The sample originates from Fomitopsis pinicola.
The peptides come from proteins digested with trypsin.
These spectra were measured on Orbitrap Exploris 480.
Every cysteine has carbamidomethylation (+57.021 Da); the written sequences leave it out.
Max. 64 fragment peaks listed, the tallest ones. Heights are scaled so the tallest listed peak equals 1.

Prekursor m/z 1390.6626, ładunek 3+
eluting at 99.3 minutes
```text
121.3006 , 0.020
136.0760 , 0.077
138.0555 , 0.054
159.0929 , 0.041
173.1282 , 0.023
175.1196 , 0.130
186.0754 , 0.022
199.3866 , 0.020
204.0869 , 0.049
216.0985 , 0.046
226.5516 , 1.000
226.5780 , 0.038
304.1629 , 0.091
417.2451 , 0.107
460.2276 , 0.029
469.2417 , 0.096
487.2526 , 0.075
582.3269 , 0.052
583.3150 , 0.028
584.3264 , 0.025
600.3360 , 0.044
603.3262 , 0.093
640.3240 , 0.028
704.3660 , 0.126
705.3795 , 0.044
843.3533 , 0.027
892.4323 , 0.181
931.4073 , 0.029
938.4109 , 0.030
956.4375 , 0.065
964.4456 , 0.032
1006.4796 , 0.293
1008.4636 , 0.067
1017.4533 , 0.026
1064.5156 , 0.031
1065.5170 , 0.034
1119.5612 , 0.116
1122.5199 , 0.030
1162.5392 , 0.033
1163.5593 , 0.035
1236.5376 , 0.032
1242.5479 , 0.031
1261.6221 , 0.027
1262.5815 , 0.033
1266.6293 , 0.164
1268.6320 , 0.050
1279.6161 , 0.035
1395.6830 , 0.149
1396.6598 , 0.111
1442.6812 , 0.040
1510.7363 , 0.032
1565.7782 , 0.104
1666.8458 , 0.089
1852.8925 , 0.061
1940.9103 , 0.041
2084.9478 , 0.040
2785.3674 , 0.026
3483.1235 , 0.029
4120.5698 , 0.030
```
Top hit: SLNTAIGGSTDYVYLVVSDMGSSGETGLEFINGMTWLER [0.90]
Modified residues: none | Molecular formula: C182H281N45O63S2 | Precursor error: +1.2 ppm | Share of listed intensity explained: 53% | Bond coverage: 17 of 38 | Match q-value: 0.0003 | Source protein: Peptidase A1 domain-containing protein (FOMPIDRAFT_1029561, S8FUX5) | Protein positions: 359-397 | Observed mass: 4168.966 Da | Residues whose order the peaks leave open: S1-A5, G7-V13, L15-S23, G24-E25, G27-L28, G33-M34
Annotation:
1006.4796: y8
892.4323: y7
1266.6293: y10
1395.6830: y11
175.1196: y1
704.3660: y5
1119.5612: y9
417.2451: y3
1565.7782: y13
469.2417: b5-H2O
603.3262: y4
304.1629: y2
1666.8458: y14
136.0760: Imm-Y
487.2526: b5
1852.8925: y16
582.3269: b6-H2O
216.0985: NT internal
600.3360: b6
159.0929: Imm-W
1442.6812: b14
1279.6161: b13
1162.5392: b12-H2O
1262.5815: b13-NH3
640.3240: b7-NH3
583.3150: b6-NH3
1261.6221: b13-H2O
173.1282: a2